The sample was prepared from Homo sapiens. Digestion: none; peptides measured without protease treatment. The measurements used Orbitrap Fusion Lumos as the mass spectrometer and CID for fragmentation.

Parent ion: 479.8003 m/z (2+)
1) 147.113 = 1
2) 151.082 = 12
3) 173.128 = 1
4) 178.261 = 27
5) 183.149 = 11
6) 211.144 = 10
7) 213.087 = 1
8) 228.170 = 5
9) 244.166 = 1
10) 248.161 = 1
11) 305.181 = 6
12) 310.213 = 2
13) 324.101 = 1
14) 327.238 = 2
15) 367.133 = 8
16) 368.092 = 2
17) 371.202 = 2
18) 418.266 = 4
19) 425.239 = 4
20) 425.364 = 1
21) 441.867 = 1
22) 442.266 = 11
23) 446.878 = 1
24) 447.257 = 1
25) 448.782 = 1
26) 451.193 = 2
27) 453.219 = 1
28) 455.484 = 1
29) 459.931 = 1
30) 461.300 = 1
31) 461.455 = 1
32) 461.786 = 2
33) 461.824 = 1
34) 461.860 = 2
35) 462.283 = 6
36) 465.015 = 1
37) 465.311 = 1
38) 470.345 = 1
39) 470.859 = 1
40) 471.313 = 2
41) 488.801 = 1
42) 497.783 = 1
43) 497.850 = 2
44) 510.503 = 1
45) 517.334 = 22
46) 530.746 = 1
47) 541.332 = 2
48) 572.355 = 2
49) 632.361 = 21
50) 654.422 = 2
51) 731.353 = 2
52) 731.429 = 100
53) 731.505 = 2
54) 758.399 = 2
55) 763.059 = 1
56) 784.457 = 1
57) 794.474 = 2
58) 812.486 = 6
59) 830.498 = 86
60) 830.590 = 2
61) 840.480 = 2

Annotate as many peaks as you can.
y1: 147.11
y2: 248.16
y3: 305.18
y4: 418.27
y5: 517.33
y6: 632.36
y7: 731.43
y8: 830.50
b2: 228.17
b3: 327.24
b4: 442.27
b5: 541.33
b6: 654.42
b8: 812.49
b2-NH3: 211.14
b3-NH3: 310.21
b4-NH3: 425.24
b8-H2O: 794.47

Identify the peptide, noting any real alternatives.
{"KVVDVIGTK": 0.99}